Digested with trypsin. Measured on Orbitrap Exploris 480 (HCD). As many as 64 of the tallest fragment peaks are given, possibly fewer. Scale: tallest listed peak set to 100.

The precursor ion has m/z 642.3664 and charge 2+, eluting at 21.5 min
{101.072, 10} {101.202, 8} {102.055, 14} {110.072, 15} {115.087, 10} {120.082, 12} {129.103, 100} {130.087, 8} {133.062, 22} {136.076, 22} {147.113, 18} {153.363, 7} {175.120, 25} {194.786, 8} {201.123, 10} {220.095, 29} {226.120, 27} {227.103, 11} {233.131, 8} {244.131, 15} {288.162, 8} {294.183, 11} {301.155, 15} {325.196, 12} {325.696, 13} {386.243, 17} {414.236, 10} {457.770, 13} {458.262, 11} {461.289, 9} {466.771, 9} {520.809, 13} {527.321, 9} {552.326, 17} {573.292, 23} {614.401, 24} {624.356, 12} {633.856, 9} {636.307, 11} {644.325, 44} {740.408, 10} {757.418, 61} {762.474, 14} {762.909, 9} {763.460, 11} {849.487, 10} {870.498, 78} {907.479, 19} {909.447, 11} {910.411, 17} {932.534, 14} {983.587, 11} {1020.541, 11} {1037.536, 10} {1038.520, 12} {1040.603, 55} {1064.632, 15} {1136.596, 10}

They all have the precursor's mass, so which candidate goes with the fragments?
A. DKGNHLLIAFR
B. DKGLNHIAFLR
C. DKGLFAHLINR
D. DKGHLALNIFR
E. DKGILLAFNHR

The answer is DKGILLAFNHR, option E.

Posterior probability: 0.99
Peak assignments:
110.07 immonium H
120.08 immonium F
175.12 y1
226.12 b2-H2O
227.10 b2-NH3
244.13 b2
301.16 b3
386.24 a4
414.24 b4
520.81 y9(2+)
527.32 b5
573.29 y4
633.86 precursor-NH3(2+)
644.33 y5
757.42 y6
870.50 y7
983.59 y8
1040.60 y9